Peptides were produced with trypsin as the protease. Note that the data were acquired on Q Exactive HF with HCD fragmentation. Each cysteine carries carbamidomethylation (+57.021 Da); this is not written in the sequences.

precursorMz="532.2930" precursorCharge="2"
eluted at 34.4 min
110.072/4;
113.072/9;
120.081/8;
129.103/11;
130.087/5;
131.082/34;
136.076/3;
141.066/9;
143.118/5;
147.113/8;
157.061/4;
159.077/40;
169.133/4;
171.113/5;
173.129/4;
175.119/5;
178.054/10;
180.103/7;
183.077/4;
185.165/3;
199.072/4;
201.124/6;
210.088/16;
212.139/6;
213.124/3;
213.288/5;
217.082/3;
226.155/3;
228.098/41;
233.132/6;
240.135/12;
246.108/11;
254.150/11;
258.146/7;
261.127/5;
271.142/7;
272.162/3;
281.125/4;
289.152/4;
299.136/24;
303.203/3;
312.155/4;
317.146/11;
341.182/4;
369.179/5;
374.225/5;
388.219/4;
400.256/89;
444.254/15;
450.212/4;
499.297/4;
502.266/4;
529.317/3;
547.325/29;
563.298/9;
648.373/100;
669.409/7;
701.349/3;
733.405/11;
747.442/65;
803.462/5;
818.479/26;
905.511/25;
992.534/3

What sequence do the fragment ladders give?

Charge 2+ and m/z 532.2930 put the neutral mass of the precursor at 1062.571 Da.

Reading the y ions from the C-terminus, with water plus a proton (19.018) as the start:
y1 147.113: +128.095 = K
y? 303.203: +156.090 = possibly R, or G + V
y? 400.256: +97.053 = P
y? 547.325: +147.069 = F
y? 648.373: +101.048 = T
y? 747.442: +99.069 = V
y? 818.479: +71.037 = A
y? 905.511: +87.032 = S
y? 992.534: +87.023 = S
From the final y ion to the full peptide (MH+): 71.04 = A

b series, reading in from the N-terminus, initial value a proton (1.007):
b2 159.077: +158.070 = possibly A + S, or G + T
b3 246.108: +87.031 = S
b4 317.146: +71.038 = A

Result: ASSAVTFP(156.090 Da)K, incomplete where a mass is shown.

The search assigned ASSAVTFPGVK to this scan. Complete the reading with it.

GV weighs 156.090, for the gap of 156.090.
Peptide mass: 1062.571 Da (calculated).

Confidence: firm
Ions assigned: immonium F 120.081; y1-H2O 129.103; y1-NH3 130.087; a2 131.082; b2-H2O 141.066; int AV-CO 143.118; y1 147.113; b2 159.077; int AV 171.113; int VT-CO 173.129; int VT 201.124; b3-H2O 228.098; int SAV-H2O 240.135; b3 246.108; int PGV 254.150; int SAV 258.146; int AVT 272.162; a4 289.152; b4-H2O 299.136; y3 303.203; b4 317.146; y7++ 374.225; y4 400.256; y9-H2O++ 444.254; y5 547.325; y6 648.373; y7 747.442; y8 818.479; y9 905.511; y10 992.534